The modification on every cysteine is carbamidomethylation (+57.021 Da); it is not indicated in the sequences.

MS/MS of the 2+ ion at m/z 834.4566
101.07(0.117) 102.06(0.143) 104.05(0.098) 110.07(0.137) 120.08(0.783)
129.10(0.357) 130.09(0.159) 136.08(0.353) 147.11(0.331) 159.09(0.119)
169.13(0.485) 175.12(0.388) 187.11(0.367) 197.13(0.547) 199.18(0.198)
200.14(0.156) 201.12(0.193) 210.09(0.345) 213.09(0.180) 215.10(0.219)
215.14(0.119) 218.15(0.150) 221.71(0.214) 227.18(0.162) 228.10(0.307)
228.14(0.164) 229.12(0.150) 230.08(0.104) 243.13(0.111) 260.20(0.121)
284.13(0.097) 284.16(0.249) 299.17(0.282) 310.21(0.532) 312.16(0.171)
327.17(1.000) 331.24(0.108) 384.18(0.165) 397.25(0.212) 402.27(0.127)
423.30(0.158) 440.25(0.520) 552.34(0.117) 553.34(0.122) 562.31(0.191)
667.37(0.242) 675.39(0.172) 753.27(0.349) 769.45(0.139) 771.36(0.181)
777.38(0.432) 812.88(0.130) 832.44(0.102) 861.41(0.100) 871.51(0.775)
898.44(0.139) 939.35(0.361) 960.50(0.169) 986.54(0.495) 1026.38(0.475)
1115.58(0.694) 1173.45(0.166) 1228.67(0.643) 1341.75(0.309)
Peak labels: 147.11: y1 +K, 218.15: y2 +A, 331.24: y3 +L, 402.27: y4 +A, 562.31: y5 +C, 675.39: y6 +L, 871.51: y8 +PV, 986.54: y9 +D, 1115.58: y10 +E, 1228.67: y11 +L, 1341.75: y12 +L, 769.45: y14 2+ +PV, 228.10: b2 +[Carbamyl]-SP, 327.17: b3 +V, 440.25: b4 +L, 553.34: b5 +L, 129.10: y1-H2O, 130.09: y1-NH3, 200.14: y2-H2O, 201.12: y2-NH3, 210.09: b2-H2O, 299.17: a3, 169.13: int PV-CO, 197.13: int PV, 199.18: int LL-CO, 213.09: int DP, 215.14: int LE-CO, 227.18: int LL, 243.13: int LE, 310.21: int PVL, 312.16: int DPV, 423.30: int PVLL, 552.34: int PVLLE, 667.37: int PVLLED, 102.06: E immonium
Sequence: [Carbamyl]-SPVLLEDPVLCALAK
Estimated confidence: 99%
Mods: carbamylation on the N-terminus
Calculated mass: 1666.8964 Da
Error: +1.4 ppm
Cleavages seen: 13 of 14
Measured neutral mass: 1666.899 Da
Order not shown by the fragments: P8-V9

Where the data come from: The sample was obtained from Homo sapiens. Conditions of this sample: material: bladder tissue; method: LC-MS/MS, Q Exactive HF. The experiment used HCD for fragmentation.